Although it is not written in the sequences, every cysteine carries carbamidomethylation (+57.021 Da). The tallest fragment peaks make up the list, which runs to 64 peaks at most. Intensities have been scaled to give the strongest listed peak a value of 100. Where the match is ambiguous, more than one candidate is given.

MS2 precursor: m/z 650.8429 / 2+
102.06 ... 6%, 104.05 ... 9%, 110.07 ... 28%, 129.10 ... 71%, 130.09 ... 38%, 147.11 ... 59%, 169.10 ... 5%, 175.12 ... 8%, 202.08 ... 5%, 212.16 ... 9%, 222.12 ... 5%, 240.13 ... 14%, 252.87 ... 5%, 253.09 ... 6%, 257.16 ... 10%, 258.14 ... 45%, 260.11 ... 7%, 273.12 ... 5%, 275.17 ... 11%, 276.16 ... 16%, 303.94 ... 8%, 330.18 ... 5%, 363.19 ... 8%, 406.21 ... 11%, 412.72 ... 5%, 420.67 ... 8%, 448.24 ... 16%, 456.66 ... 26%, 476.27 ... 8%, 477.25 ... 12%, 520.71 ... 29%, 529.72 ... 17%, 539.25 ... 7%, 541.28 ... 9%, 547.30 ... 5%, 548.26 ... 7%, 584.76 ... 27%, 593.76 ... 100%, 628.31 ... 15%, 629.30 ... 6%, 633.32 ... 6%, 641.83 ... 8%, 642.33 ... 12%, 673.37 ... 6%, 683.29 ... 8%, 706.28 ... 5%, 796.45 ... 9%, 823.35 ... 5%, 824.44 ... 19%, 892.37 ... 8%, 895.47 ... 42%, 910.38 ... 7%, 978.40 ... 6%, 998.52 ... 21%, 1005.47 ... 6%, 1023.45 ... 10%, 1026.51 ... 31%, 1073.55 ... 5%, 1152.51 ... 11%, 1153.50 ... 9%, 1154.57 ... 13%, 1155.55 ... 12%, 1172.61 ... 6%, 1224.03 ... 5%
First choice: ARGQGASPVAMQK
Estimated probability: 99%
Also possible: none close
Modifications: none
Elemental formula: C53H93N19O17S
Share of listed intensity explained: 50%
Cleavages seen: 8 of 12
Protein: Vinculin (Vcl, Q64727)
Location: 340-352
Peaks accounted for:
y1-H2O 129.10
y1 147.11
y2-NH3 258.14
b10 895.47
y1-NH3 130.09
b11 1026.51
y10-H2O 998.52
b9 824.44
b10 2+ 448.24
b7 628.31
b12 1154.57
prec-NH3 2+ 642.33
y4 477.25
y2 275.17
y3 406.21
y2-H2O 257.16
imm(M) 104.05
b6 541.28
b8 2+ 363.19
prec-H2O 2+ 641.83
int MQ 260.11
y6 673.37
y11 1073.55
b9 2+ 412.72

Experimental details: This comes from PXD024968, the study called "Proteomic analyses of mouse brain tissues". Sample: Mus musculus. Peptides were generated by digestion with trypsin. The spectra come from Q Exactive HF, and fragmentation was by HCD.